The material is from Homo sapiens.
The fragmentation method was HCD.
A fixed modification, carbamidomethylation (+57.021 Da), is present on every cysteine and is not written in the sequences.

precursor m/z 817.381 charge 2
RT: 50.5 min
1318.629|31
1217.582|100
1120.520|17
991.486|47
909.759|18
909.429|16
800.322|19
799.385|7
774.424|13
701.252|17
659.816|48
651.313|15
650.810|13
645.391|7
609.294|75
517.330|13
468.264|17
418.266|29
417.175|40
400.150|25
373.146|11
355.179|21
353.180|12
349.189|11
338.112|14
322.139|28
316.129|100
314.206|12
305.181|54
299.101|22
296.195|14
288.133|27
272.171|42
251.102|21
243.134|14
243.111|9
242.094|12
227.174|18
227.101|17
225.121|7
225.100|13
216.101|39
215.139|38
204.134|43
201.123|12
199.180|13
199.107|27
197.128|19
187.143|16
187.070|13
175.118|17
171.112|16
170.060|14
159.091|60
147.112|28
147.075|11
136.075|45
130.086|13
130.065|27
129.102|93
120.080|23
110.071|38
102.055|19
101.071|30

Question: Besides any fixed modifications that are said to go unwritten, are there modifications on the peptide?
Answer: No reportable modification.

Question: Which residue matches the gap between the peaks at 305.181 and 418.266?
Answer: They sit 113.085 apart, and that matches leucine or isoleucine (L/I) (residue mass 113.084).

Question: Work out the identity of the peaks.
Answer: 316.129 -> b2, 1217.582 -> y11, 129.102 -> y1-H2O, 609.294 -> y11++, 159.091 -> Imm-W, 305.181 -> y3, 659.816 -> y12++, 991.486 -> y9, 204.134 -> y2, 417.175 -> b3, 215.139 -> internal LT, 1318.629 -> y12, 101.071 -> Imm-Q, 418.266 -> y4, 147.112 -> y1, 288.133 -> a2, 199.107 -> internal TP, 197.128 -> internal LT-H2O, 102.055 -> Imm-E, 1120.520 -> y10, 701.252 -> internal PEGCEQ, 227.101 -> internal PE, 171.112 -> internal TP-CO, 187.143 -> internal LT-CO, 651.313 -> y12-H2O++ isotope, 296.195 -> internal VLT-H2O, 650.810 -> y12-H2O++, 130.086 -> y1-NH3, 187.070 -> internal EG, 517.330 -> y5, 314.206 -> internal VLT, 645.391 -> y6

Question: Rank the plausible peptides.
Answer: WETPEGCEQVLTGK
Certainty: confident
Alternative assignments: none close

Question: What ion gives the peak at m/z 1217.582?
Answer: Identity of m/z 1217.582: y11 - the last 11 residues (PEGCEQVLTGK), charge 1+.

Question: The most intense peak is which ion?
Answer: m/z 316.129 is b2: the first 2 residues (WE), charge 1+.